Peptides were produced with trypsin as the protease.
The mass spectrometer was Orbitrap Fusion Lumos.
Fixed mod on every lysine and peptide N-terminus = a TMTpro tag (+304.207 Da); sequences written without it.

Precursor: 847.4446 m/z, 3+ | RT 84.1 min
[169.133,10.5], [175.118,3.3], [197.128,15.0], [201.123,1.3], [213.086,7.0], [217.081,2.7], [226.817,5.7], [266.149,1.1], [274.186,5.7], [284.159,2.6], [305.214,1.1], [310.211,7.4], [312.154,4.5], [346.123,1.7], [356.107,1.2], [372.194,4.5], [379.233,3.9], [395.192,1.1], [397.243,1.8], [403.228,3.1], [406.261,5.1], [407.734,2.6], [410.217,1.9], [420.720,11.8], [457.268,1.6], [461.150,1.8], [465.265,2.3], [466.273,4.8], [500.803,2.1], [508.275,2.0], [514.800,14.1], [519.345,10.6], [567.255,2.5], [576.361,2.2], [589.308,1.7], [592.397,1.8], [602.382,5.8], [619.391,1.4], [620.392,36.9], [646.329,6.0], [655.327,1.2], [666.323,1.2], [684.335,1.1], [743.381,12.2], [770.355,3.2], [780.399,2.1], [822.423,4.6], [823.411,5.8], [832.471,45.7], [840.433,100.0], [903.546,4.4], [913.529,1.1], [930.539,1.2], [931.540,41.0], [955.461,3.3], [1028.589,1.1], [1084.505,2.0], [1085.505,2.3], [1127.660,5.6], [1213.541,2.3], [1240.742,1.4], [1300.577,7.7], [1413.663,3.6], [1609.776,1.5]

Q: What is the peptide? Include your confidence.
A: TLTPDVPVLSEEDPPGWEVR
P(correct): 99%
Lower-ranked matches: nothing close

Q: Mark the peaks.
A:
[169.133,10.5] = VP-CO internal, [175.118,3.3] = y1, [197.128,15.0] = VP internal, [201.123,1.3] = LS internal, [213.086,7.0] = PD internal, [217.081,2.7] = SE internal, [226.817,5.7] = none, [266.149,1.1] = none, [274.186,5.7] = y2, [284.159,2.6] = none, [305.214,1.1] = tag ion, [310.211,7.4] = PVL internal, [312.154,4.5] = PDV internal, [346.123,1.7] = SEE internal, [356.107,1.2] = none, [372.194,4.5] = y6++, [379.233,3.9] = none, [395.192,1.1] = none, [397.243,1.8] = PVLS internal, [403.228,3.1] = y3, [406.261,5.1] = b1, [407.734,2.6] = none, [410.217,1.9] = none, [420.720,11.8] = y7++, [457.268,1.6] = none, [461.150,1.8] = SEED internal, [465.265,2.3] = none, [466.273,4.8] = none, [500.803,2.1] = none, [508.275,2.0] = PDVPV internal, [514.800,14.1] = none, [519.345,10.6] = b2, [567.255,2.5] = PPGWE internal, [576.361,2.2] = none, [589.308,1.7] = y4, [592.397,1.8] = a3, [602.382,5.8] = b3-H2O, [619.391,1.4] = none, [620.392,36.9] = b3, [646.329,6.0] = y5, [655.327,1.2] = PVLSEE internal, [666.323,1.2] = PPGWEV internal, [684.335,1.1] = none, [743.381,12.2] = y6, [770.355,3.2] = none, [780.399,2.1] = none, [822.423,4.6] = y7-H2O, [823.411,5.8] = y7-NH3, [832.471,45.7] = b5, [840.433,100.0] = y7, [903.546,4.4] = a6, [913.529,1.1] = b6-H2O, [930.539,1.2] = none, [931.540,41.0] = b6, [955.461,3.3] = y8, [1028.589,1.1] = b7, [1084.505,2.0] = y9, [1085.505,2.3] = y9 M+1, [1127.660,5.6] = b8, [1213.541,2.3] = y10, [1240.742,1.4] = b9, [1300.577,7.7] = y11, [1413.663,3.6] = y12, [1609.776,1.5] = y14

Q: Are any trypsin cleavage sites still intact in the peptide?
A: None were missed.

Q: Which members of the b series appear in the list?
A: b1, b2, b3, b5, b6, b7, b8 and b9.